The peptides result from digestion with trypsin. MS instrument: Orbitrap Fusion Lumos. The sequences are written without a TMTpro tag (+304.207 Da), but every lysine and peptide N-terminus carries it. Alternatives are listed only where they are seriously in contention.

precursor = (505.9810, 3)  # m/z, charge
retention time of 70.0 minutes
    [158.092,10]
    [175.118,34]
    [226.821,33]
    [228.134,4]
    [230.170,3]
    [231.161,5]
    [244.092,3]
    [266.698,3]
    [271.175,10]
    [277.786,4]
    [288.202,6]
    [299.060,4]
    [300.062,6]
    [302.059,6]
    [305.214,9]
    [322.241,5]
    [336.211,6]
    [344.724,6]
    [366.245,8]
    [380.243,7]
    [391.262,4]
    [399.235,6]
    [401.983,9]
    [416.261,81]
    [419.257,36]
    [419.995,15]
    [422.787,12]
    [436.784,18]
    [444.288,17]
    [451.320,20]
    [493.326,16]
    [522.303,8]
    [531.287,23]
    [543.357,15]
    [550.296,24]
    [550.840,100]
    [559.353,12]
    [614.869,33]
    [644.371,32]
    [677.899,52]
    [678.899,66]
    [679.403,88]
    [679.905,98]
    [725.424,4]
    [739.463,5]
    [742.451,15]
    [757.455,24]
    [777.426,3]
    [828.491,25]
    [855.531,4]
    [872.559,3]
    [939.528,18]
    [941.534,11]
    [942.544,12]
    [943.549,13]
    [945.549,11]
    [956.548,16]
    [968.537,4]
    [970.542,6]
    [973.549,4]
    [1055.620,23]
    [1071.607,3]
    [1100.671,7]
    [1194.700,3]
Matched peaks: 175.118 y1 +R; 288.202 y2 +L; 416.261 y3 +Q; 531.287 y4 +D; 644.371 y5 +L; 757.455 y6 +L; 828.491 y7 +A; 956.548 y8 +Q; 1055.620 y9 +V; 231.161 b1 2+ +R; 344.724 b3 2+ +VQ; 380.243 b4 2+ +A; 872.559 b5 +L; 436.784 b5 2+; 493.326 b6 2+ +L; 1100.671 b7 +D; 550.840 b7 2+; 614.869 b8 2+ +Q; 158.092 y1-NH3; 271.175 y2-NH3; 399.235 y3-NH3; 939.528 y8-NH3; 543.357 b2-NH3; 336.211 b3-NH3 2+; 742.451 b4-NH3; 855.531 b5-NH3; 228.134 VQ internal; 244.092 DQ internal; 305.214 tag ion
Match: RVQALLDQLR, probability 0.99
PTMs: only the fixed ones; Theoretical neutral mass: 1514.9218 Da; Share of listed intensity explained: 48%; Backbone bonds with an ion: 9 of 9; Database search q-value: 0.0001; Neutral mass: 1514.921 Da